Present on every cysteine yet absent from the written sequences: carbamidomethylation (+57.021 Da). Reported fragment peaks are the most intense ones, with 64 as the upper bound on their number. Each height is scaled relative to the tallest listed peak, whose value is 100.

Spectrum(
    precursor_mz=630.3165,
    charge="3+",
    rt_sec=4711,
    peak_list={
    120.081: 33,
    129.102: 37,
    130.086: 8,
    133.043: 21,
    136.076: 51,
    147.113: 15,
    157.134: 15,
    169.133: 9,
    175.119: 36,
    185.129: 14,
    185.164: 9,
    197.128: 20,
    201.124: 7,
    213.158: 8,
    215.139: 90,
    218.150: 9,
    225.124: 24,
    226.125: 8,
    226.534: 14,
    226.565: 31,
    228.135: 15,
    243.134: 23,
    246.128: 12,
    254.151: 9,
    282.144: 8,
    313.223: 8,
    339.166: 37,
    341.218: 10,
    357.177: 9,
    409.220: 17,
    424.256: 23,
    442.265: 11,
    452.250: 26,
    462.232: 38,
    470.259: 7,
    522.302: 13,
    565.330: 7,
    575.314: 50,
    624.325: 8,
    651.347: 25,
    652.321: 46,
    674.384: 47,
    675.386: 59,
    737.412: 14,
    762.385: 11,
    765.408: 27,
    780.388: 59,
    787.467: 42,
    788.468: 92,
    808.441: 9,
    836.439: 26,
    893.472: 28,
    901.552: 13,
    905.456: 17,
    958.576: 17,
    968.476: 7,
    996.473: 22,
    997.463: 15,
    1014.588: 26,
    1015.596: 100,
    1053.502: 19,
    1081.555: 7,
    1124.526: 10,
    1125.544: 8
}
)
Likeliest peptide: RQGFYIACIEEIAYR - 0.75; else RQGFYIACLEEIAYR - 0.25
The I/L forms fit the peaks equally well.
Explained peaks for the leading candidate: immonium F at 120.08, immonium C(cam) at 133.04, immonium Y at 136.08, y1 at 175.12, y3 at 409.22, y4 at 522.30, a5 at 624.33, y5 at 651.35, b5 at 652.32, a6 at 737.41, b6 at 765.41, y6 at 780.39, a7 at 808.44, b7 at 836.44, y7 at 893.47, a8 at 968.48, b8 at 996.47, y8 at 1053.50
Looks chimeric with: ELGGLLVIGTER, 2+, precursor 628.86. Ions: b2 at 243.13, b4 at 357.18, y4 at 462.23, b5 at 470.26, y5 at 575.31, y6 at 674.38, y7 at 787.47, y10 at 1014.59

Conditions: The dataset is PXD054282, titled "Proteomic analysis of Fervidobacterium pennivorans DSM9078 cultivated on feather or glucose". Biological source: Fervidobacterium pennivorans DSM 9078. Experimental condition: strain: DSM 9078; genome: CP003260. The protease used was trypsin. Spectra from Orbitrap Exploris 480.